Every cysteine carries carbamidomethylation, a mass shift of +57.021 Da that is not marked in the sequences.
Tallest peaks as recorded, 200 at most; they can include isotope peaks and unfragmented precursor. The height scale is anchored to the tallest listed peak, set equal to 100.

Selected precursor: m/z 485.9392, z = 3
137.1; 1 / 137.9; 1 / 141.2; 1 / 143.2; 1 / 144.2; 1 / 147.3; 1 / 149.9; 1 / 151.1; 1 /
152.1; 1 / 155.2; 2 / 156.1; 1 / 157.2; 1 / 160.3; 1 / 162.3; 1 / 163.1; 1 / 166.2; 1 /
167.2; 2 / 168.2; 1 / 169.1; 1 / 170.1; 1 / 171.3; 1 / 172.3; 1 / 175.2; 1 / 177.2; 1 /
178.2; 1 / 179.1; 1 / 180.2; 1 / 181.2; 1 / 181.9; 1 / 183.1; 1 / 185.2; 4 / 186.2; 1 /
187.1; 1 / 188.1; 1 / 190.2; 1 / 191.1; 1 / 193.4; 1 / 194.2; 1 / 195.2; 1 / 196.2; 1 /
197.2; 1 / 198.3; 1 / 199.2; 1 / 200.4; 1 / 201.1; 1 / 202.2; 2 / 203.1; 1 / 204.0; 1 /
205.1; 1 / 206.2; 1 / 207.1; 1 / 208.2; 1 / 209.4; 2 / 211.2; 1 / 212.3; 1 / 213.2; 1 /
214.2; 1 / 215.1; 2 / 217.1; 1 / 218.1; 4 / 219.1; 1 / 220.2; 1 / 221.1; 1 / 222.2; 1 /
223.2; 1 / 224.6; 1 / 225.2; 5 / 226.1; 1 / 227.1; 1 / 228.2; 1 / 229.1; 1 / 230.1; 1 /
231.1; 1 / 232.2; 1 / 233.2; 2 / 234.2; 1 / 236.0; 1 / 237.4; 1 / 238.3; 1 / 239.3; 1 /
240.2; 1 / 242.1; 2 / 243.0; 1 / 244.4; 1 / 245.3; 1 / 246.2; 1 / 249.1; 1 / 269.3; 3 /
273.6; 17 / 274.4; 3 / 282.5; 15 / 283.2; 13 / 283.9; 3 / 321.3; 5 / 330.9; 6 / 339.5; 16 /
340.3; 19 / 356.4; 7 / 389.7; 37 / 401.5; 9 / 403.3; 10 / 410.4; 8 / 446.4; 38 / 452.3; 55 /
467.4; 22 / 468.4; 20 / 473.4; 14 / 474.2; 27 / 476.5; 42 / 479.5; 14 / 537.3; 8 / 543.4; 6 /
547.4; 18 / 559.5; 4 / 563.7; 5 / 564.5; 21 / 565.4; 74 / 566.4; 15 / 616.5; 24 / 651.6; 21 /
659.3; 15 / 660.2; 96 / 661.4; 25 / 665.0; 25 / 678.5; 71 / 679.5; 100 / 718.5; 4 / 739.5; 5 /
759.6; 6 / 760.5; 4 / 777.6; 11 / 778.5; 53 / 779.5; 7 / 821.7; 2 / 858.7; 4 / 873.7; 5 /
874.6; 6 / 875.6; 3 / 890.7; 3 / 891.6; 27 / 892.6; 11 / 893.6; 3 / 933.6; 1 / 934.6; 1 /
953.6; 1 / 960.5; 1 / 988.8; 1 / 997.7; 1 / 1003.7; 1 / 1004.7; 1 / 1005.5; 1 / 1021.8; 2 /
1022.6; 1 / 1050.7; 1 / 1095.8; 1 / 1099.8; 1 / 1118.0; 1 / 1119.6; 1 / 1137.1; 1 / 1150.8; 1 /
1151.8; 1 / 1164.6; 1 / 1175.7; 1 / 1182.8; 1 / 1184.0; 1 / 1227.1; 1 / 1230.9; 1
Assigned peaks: 225.2: b(2) | 283.2: b(5)^2 or y(4)^2 | 321.3: y(2) | 330.9: b(6)-H2O^2 | 389.7: b(7)^2 or y(6)^2 | 446.4: y(7)^2 | 452.3: b(4) | 547.4: b(5)-H2O or y(4)-NH3 | 564.5: y(4) | 565.4: b(5) | 566.4: b(5) iso1 | 616.5: y(10)^2 | 651.6: b(11)^2 | 660.2: y(11)^2 | 678.5: b(6) | 679.5: y(5) | 759.6: b(7)-H2O | 777.6: b(7) | 778.5: y(6) | 779.5: y(6) iso1 | 891.6: y(7)
Ranked matches:
1) HSNLILVDENR[+10.0083]K[+8.0142] (99%)
PTMs: a heavy SILAC label on R11 and a heavy SILAC label on K12
Formula: C49[13C]12H104N14[15N]6O20
Cleavages seen: 9 of 11
Protein's organism: Staphylococcus aureus
Residues the ladder does not order: N3-L4, E9-N10

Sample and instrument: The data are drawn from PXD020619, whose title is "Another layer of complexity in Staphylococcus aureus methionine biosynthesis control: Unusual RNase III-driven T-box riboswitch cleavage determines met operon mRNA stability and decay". Origin (species): Staphylococcus aureus subsp. aureus str. Newman. Recorded for this sample: strain: Newman; material: cells; medium: chemically defined medium without methionine; treatment: methionine addition after methionine deprivation; dose: 10 mM methionine. Proteins were proteolysed with trypsin. Fragment m/z values are accurate only to about 0.5.